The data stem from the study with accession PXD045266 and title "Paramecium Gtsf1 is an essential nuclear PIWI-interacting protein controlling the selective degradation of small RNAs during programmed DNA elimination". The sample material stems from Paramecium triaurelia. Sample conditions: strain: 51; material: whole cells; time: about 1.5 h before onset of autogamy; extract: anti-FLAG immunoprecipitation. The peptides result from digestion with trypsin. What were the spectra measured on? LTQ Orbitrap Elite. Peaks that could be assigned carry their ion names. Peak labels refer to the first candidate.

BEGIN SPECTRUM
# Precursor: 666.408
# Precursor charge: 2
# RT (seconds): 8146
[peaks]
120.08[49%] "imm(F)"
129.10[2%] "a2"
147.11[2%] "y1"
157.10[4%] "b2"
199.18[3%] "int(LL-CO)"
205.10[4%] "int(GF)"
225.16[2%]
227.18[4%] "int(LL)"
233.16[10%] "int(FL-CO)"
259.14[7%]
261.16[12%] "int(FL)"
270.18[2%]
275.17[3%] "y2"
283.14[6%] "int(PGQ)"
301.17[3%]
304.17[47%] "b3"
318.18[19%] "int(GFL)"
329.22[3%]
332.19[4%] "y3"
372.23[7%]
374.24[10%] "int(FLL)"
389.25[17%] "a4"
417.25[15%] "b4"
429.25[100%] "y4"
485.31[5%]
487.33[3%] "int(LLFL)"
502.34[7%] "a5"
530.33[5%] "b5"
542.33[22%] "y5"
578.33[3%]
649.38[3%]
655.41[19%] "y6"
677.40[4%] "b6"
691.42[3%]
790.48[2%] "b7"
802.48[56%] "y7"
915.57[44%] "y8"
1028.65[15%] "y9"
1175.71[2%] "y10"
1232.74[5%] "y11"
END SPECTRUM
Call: VGFLLFLLPGQK 99%
Modifications: none; Share of listed intensity explained: 93%; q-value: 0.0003; Precursor neutral mass: 1330.801 Da; Stretches of unproven order: none